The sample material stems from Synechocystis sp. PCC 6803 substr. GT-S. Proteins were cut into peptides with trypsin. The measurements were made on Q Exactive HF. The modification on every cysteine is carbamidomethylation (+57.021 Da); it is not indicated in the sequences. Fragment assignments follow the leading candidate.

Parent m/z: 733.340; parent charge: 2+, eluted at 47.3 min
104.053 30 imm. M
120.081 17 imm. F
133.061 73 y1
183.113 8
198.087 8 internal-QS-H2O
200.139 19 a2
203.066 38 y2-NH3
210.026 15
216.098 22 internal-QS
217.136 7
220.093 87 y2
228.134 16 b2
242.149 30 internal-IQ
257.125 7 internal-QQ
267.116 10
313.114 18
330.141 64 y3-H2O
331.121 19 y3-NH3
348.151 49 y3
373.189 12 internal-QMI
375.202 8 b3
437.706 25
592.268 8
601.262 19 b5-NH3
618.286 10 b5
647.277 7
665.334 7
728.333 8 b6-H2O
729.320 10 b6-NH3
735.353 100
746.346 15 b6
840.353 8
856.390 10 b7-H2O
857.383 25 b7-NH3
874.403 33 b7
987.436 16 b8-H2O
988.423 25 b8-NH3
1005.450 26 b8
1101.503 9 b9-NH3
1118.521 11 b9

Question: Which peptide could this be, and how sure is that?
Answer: QVFNEQQMIQSN
Match confidence: firm

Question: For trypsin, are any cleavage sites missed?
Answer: Count: 0.

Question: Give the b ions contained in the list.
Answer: b2, b3, b5, b6, b7, b8 and b9.

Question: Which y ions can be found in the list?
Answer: y1, y2 and y3.

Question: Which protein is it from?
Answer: Photosystem I-associated linker protein CpcL (cpcL, P74625), residues 52 to 63.